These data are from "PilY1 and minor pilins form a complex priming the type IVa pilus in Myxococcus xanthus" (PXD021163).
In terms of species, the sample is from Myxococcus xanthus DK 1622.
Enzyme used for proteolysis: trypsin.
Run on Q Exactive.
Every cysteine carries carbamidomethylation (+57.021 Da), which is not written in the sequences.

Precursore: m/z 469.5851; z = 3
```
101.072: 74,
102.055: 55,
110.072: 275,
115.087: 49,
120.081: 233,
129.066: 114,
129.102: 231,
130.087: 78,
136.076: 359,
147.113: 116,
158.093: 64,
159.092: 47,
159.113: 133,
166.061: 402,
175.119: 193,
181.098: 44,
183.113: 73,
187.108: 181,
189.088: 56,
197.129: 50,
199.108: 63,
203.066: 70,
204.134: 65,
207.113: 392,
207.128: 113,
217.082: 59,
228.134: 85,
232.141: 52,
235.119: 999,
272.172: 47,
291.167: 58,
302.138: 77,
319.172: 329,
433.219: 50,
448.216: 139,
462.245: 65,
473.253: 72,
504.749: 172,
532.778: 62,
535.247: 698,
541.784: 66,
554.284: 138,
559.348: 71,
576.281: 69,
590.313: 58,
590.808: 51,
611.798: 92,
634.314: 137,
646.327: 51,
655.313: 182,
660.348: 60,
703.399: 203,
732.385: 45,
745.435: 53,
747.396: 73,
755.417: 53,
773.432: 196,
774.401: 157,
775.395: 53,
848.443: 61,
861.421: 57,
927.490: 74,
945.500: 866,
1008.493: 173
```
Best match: AGVPHPTLVSESGR [confident, 99%]
Calculated mass: 1405.7314 Da | Bonds covered: 12 of 13 | Taxon: Myxococcus xanthus | Observed mass: 1405.733 Da
Marked peaks:
a2	101.07
imm. E	102.06
imm. H	110.07
b2	129.07
y1-NH3	158.09
y1	175.12
internal-PT-H2O	181.10
internal-SE-CO	189.09
internal-VP	197.13
internal-PT	199.11
internal-SE	217.08
b3	228.13
y2	232.14
internal-PH	235.12
y3	319.17
internal-PHPT	433.22
y4	448.22
b5	462.25
y9 2+	473.25
y10-H2O 2+	532.78
y5	535.25
y10 2+	541.78
y11 2+	590.31
y6	634.31
b7	660.35
a8	745.44
y7	747.40
b8-H2O	755.42
b8	773.43
y8	848.44
y9-H2O	927.49
y9	945.50
Further peaks fit a co-eluting peptide: VSDVFERPGMSGK, charge 3, m/z 470.23; its peaks: y1 147.11, b2 187.11, y2 204.13, y3 291.17, y6 576.28, y7 732.39, y8 861.42, y9 1008.49